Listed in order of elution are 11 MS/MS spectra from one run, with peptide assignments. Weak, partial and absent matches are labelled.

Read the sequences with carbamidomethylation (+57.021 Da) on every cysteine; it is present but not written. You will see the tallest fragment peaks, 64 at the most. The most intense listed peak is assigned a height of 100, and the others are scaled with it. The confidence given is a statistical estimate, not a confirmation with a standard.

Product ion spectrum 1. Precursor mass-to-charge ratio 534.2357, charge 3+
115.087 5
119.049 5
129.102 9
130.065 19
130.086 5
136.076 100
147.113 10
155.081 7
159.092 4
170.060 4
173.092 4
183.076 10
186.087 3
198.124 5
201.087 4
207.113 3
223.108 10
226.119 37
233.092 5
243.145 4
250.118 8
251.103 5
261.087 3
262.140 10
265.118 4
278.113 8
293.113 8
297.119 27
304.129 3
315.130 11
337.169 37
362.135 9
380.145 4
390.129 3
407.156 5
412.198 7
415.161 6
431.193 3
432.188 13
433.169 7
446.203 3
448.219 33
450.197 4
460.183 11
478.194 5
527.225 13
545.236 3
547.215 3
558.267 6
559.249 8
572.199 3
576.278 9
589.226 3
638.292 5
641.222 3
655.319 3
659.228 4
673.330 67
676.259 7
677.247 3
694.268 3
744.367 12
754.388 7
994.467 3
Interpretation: no reliable match

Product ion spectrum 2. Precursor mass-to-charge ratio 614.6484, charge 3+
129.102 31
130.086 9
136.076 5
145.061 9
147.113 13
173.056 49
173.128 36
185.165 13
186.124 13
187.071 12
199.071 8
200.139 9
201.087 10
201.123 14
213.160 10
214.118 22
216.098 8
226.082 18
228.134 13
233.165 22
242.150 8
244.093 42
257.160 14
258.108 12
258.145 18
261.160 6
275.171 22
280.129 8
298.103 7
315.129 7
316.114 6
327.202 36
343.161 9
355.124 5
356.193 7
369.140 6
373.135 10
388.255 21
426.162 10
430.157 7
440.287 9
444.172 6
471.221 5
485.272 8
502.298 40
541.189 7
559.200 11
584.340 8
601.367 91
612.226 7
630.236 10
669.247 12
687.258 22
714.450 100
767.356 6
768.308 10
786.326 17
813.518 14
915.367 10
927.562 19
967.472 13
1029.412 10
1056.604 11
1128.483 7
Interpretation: SGAEGSS(-18.01)EVENVIVNLQK (25%) or SGAEGS(-18.01)SEVENVIVNLQK (25%) or SGAE(-18.01)GSSEVENVIVNLQK (15%) or SGAEGSSE(-18.01)VENVIVNLQK (15%)
Labelled peaks, assuming the first: 714.450 = y6, 601.367 = y5, 244.093 = int EN, 502.298 = y4, 327.202 = int NVI, 129.102 = y1-H2O, 687.258 = b8, 214.118 = int NV, 275.171 = y2, 388.255 = y3, 927.562 = y8, 258.145 = y2-NH3, 226.082 = int EN-H2O, 786.326 = b9, 257.160 = y2-H2O, 813.518 = y7, 186.124 = int NV-CO, 228.134 = int NL, 147.113 = y1, 185.165 = int VI-CO, 187.071 = int EG, 258.108 = int GAE, 669.247 = b8-H2O, 1056.604 = y9, 915.367 = b10, 1029.412 = b11, 768.308 = b9-H2O, 201.087 = int AE, 213.160 = int VI, 343.161 = int VEN, 200.139 = int NL-CO, 145.061 = b2, 130.086 = y1-NH3, 440.287 = int IVNL, 199.071 = int S(-18.01)E, 216.098 = b3, 242.150 = int LQ, 485.272 = y4-NH3, 584.340 = y5-NH3, 1128.483 = b12, 356.193 = int NLQ, 315.129 = int GAEG

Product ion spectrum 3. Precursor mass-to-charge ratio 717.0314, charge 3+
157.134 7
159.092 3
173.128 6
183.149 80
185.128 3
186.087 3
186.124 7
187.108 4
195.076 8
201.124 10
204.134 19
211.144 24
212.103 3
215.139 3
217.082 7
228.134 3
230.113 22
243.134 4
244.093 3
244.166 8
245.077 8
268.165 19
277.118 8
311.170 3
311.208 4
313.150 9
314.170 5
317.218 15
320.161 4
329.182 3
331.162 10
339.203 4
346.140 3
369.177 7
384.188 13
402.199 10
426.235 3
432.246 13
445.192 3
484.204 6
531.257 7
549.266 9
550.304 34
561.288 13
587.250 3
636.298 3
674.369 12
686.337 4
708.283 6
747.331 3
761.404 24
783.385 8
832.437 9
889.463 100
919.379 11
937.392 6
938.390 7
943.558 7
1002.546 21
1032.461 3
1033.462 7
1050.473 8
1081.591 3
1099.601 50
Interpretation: TQTAFSEN(+0.98)GLPIGASLEDLGK (90%)
Labelled peaks: 889.463 = y9, 183.149 = int LP-CO, 1099.601 = y11, 550.304 = y11(2+), 761.404 = y7, 211.144 = int LP, 230.113 = b2, 1002.546 = y10, 268.165 = int GLP, 204.134 = y2, 317.218 = y3, 432.246 = y4, 384.188 = b4-H2O, 561.288 = y5, 674.369 = y6, 919.379 = b9-H2O, 331.162 = b3, 201.124 = int SL, 402.199 = b4, 832.437 = y8, 549.266 = b5, 313.150 = b3-H2O, 1050.473 = b10, 245.077 = int EN(+0.98), 938.390 = b9 M+1, 186.124 = y2-H2O, 531.257 = b5-H2O, 217.082 = int SE, 937.392 = b9, 173.128 = int SL-CO, 187.108 = y2-NH3, 320.161 = int TAF, 339.203 = int PIGA, 243.134 = int LE, 426.235 = int PIGAS, 1081.591 = y11-H2O, 212.103 = b2-H2O, 329.182 = int IGAS, 1032.461 = b10-H2O, 215.139 = int LE-CO, 747.331 = b7-H2O, 445.192 = int SLED, 636.298 = b6

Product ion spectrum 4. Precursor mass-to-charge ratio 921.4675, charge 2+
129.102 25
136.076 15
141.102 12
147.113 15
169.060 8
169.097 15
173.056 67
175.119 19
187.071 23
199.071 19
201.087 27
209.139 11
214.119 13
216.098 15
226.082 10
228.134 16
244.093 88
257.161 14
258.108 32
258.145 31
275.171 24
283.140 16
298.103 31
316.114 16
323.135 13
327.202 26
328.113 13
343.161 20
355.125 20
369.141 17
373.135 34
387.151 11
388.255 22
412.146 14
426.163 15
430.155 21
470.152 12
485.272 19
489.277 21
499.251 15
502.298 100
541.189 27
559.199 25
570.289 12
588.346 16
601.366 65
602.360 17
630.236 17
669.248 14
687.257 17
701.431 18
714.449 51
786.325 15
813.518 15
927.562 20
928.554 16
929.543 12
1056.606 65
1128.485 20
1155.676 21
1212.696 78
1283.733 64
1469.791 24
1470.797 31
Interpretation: SGAEGS(-18.01)SEVENVIVNLQK (35%) or SGAEGSS(-18.01)EVENVIVNLQK (25%) or SGAEGSSE(-18.01)VENVIVNLQK (20%) or SGAE(-18.01)GSSEVENVIVNLQK (10%)
Labelled peaks, assuming the first: 502.298 = y4, 1056.606 = y9, 601.366 = y5, 714.449 = y6, 258.108 = int GAE, 258.145 = y2-NH3, 327.202 = int NVI, 129.102 = y1-H2O, 275.171 = y2, 388.255 = y3, 1155.676 = y10, 1128.485 = b12, 343.161 = int VEN, 927.562 = y8, 485.272 = y4-NH3, 687.257 = b8, 813.518 = y7, 786.325 = b9, 216.098 = b3, 147.113 = y1, 669.248 = b8-H2O, 257.161 = y2-H2O

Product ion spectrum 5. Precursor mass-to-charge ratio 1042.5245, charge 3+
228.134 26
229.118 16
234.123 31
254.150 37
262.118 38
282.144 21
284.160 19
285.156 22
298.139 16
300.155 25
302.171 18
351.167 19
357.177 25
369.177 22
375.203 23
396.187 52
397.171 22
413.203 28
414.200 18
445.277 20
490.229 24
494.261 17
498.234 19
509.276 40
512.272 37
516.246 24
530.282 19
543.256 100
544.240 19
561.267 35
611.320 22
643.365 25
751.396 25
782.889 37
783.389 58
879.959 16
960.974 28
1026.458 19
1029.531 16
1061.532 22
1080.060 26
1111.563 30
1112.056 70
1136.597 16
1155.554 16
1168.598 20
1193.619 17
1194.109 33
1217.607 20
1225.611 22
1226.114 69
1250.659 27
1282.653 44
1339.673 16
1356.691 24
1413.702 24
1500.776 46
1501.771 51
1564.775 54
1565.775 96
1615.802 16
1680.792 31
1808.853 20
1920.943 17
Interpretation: EGINFIDITTVLQ(+0.98)DPEALKECIDSM(+15.99)KK at M+1 (85%) or EGINFIDITTVLQDPEALKECIDSM(+15.99)KK at M+2 (5%)
Labelled peaks, assuming the first: 543.256 = b5-H2O, 1565.775 = y13 M+1, 1112.056 = y19(2+), 1226.114 = y21(2+), 783.389 = y13(2+) M+1, 1564.775 = y13, 396.187 = b4-H2O, 1501.771 = y13-CH4SO M+1, 1500.776 = y13-CH4SO, 1282.653 = y22(2+), 509.276 = y4, 782.889 = y13(2+), 561.267 = b5, 1194.109 = y21-CH4SO(2+), 1250.659 = y22-CH4SO(2+), 1080.060 = y19-CH4SO(2+), 300.155 = b3, 490.229 = int NFID, 375.203 = int INF, 1061.532 = y18(2+), 397.171 = b4-NH3, 285.156 = int GIN, 282.144 = b3-H2O, 1168.598 = y20(2+), 1217.607 = y21-NH3(2+), 1808.853 = y15, 445.277 = y4-CH4SO, 1026.458 = y8, 284.160 = int TTV-H2O, 544.240 = b5-NH3, 414.200 = b4, 302.171 = int TTV, 1029.531 = y18-CH4SO(2+), 298.139 = int PEA, 1615.802 = y14-CH4SO, 1136.597 = y20-CH4SO(2+)

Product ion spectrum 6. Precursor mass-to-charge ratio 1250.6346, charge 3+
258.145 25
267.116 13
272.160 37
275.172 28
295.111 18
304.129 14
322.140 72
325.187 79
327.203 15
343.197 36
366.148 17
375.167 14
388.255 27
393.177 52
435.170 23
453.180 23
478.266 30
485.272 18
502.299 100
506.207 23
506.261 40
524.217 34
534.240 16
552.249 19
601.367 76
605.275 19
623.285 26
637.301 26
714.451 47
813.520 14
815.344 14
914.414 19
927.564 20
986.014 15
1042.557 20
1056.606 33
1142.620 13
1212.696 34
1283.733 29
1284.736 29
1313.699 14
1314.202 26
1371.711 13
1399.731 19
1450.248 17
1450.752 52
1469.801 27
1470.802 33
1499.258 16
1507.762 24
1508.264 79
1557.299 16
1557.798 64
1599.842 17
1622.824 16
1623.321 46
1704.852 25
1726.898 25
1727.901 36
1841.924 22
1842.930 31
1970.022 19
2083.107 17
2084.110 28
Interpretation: AISAYMVDTGDTELTVLKS(-18.01)GAEGSSEVENVIVNLQK (25%) or AISAYMVDTGDTELTVLKSGAEGS(-18.01)SEVENVIVNLQK (20%) or AISAYMVDTGDTELTVLKSGAEGSS(-18.01)EVENVIVNLQK (20%) or AISAYMVDTGDTELTVLKSGAE(-18.01)GSSEVENVIVNLQK (15%) or another sequence or form (20%)
Labelled peaks, assuming the first: 502.299 = y4, 325.187 = b4-H2O, 1508.264 = y29(2+) M+1, 601.367 = y5, 322.140 = int SAY, 1450.752 = y28(2+) M+1, 714.451 = y6, 1623.321 = y31(2+) M+1, 506.261 = b5, 272.160 = b3, 343.197 = b4, 1056.606 = y9, 1842.930 = y18 M+1, 478.266 = a5, 2084.110 = y20 M+1, 275.172 = y2, 388.255 = y3, 1314.202 = y25(2+) M+1, 637.301 = b6, 258.145 = y2-NH3, 1507.762 = y29(2+), 453.180 = int SAYM, 1841.924 = y18, 927.564 = y8, 1399.731 = y27(2+), 1970.022 = y19, 485.272 = y4-NH3, 295.111 = int YM, 1450.248 = y28(2+), 2083.107 = y20, 366.148 = int AYM, 1557.299 = y30(2+), 1499.258 = y29-NH3(2+), 1622.824 = y31(2+), 327.203 = int NVI, 813.520 = y7, 304.129 = int SAY-H2O, 1313.699 = y25(2+), 267.116 = int YM-CO

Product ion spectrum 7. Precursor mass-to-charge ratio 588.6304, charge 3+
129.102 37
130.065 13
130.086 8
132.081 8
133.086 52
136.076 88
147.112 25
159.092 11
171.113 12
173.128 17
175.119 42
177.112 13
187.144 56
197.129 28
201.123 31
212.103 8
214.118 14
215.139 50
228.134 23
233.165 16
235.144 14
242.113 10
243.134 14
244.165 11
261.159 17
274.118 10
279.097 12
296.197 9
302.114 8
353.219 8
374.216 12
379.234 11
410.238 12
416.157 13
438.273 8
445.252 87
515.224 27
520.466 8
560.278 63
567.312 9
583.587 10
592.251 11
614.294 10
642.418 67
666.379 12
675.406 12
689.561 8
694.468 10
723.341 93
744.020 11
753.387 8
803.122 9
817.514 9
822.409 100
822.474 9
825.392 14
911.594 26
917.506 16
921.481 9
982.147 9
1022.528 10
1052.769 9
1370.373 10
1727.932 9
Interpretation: N(+0.98)WNVVQTVVYDAAQR (95%)
Labelled peaks: 822.409 = y7, 723.341 = y6, 136.076 = imm. Y, 445.252 = y4, 560.278 = y5, 175.119 = y1, 201.123 = int TV, 515.224 = b4, 228.134 = int VQ, 173.128 = int TV-CO, 214.118 = int NV, 825.392 = b7-H2O, 416.157 = b3, 374.216 = y3, 279.097 = int YD, 159.092 = imm. W, 1022.528 = y9, 614.294 = b5, 274.118 = a2, 921.481 = y8, 302.114 = b2

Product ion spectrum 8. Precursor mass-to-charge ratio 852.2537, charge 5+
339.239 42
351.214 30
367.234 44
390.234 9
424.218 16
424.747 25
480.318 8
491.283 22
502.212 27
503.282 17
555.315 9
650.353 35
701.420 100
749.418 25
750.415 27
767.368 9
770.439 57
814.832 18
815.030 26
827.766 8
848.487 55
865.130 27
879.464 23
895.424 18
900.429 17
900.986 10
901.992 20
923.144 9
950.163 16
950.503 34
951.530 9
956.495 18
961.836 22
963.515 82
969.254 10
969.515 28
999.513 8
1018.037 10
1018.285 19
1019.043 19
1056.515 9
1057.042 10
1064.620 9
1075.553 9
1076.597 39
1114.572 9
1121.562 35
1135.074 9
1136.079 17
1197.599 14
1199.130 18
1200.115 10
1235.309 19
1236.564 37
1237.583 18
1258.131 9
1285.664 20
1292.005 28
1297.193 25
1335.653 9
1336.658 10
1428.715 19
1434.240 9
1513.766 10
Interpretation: SVPVGILDITLYRDDLSMLSEHPIIN(+0.98)GTQIDFPITDKK at M+2 (50%) or SVPVGILDITLYRDDLSMLSEHPIINGTQIDFPITDKK at M+3 (5%) or another sequence or form (45%)
Labelled peaks, assuming the first: 701.420 = y6, 963.515 = y8, 848.487 = y7, 367.234 = int PVGI, 1076.597 = y9, 351.214 = y6(2+), 969.515 = y17(2+), 424.747 = y7(2+), 491.283 = y4, 900.986 = y16(2+), 555.315 = int PITDK, 390.234 = y3, 480.318 = int PVGIL

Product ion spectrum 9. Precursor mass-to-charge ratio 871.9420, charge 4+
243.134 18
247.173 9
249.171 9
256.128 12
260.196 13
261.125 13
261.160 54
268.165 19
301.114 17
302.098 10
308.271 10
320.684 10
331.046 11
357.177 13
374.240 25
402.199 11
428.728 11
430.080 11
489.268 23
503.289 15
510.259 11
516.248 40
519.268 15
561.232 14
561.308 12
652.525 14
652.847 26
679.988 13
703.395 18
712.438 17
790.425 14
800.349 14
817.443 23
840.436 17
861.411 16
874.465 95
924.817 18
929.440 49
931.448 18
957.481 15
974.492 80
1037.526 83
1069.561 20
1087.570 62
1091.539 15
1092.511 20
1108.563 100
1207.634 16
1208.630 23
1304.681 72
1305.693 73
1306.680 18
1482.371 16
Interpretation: FLLEGLN(+0.98)GELPASIM(+15.99)INADYPVAYGNTLDNLK at M+2 (90%)
Labelled peaks: 1108.563 = y10, 874.465 = y8, 1037.526 = y9, 974.492 = b9, 1305.693 = y12 M+1, 1304.681 = y12, 1087.570 = b10, 261.160 = b2, 516.248 = int PASIM(+15.99), 652.847 = y12(2+), 374.240 = b3, 817.443 = y7, 1208.630 = y11 M+1, 489.268 = y4, 1069.561 = b10-H2O, 268.165 = int PVA, 243.134 = int LE, 703.395 = y6, 301.114 = int NAD, 1207.634 = y11, 1091.539 = y10-NH3, 519.268 = y9(2+), 503.289 = b4, 261.125 = int IM(+15.99), 260.196 = y2, 256.128 = int PAS, 510.259 = y9-H2O(2+), 428.728 = y8-H2O(2+), 302.098 = int N(+0.98)GE

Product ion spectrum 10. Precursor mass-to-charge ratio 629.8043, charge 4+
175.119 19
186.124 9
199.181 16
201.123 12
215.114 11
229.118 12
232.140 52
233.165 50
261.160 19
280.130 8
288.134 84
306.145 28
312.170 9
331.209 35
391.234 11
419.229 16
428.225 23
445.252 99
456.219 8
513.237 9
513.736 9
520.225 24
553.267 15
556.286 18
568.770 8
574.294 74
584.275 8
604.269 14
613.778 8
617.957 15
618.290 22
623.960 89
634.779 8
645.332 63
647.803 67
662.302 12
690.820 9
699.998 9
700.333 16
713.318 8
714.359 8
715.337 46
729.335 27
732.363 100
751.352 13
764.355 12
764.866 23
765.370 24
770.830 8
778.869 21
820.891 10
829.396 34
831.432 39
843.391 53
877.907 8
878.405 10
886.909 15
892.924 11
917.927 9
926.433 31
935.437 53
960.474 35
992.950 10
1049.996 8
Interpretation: unidentified

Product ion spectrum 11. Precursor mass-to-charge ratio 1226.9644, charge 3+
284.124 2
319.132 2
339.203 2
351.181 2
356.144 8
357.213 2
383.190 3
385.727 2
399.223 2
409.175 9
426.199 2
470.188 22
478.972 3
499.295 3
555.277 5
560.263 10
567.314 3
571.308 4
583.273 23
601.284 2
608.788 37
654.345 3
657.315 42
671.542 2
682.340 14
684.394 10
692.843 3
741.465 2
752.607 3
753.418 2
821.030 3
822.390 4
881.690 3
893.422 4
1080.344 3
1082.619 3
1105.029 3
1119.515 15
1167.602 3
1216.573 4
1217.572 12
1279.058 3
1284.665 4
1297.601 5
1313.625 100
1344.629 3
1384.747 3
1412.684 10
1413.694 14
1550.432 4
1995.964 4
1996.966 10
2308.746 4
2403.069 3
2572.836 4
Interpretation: DVSVGLIVDSVAEVVSIPEENIVPPPEANTGFNNR at M+2 (75%) or DVSVGLIVDSVAEVVSIPEEN(+0.98)IVPPPEANTGFNNR at M+1 (15%)
Labelled peaks, assuming the first: 1313.625 = y12, 657.315 = y12(2+), 608.788 = y11(2+), 583.273 = int PEENI, 470.188 = int PEEN, 1119.515 = y10, 682.340 = int PEENIV, 1413.694 = y13 M+1, 1217.572 = y11 M+1, 560.263 = y10(2+), 1412.684 = y13, 684.394 = b7, 356.144 = int PEE, 571.308 = b6, 1284.665 = b13, 822.390 = y7, 893.422 = y8, 1216.573 = y11, 383.190 = b4-H2O, 357.213 = int SVGL, 284.124 = b3-H2O, 399.223 = int VAEV

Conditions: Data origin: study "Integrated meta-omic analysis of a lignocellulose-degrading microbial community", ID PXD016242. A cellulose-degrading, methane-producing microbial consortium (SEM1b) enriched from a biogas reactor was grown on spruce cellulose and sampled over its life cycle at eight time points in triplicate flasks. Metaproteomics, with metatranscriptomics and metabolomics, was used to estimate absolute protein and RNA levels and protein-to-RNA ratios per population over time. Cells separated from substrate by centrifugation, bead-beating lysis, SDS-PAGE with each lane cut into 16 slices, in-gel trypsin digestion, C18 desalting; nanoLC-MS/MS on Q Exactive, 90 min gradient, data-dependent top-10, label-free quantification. Sample conditions: organism: SEM1b microbial consortium (Ruminiclostridium thermocellum, Coprothermobacter proteolyticus, Methanothermobacter thermautotrophicus and others); material: cells from culture; medium: spruce cellulose medium; time: 13 h. Peptides were generated by digestion with trypsin. The fragmentation method was HCD, and the measurements were made on Q Exactive.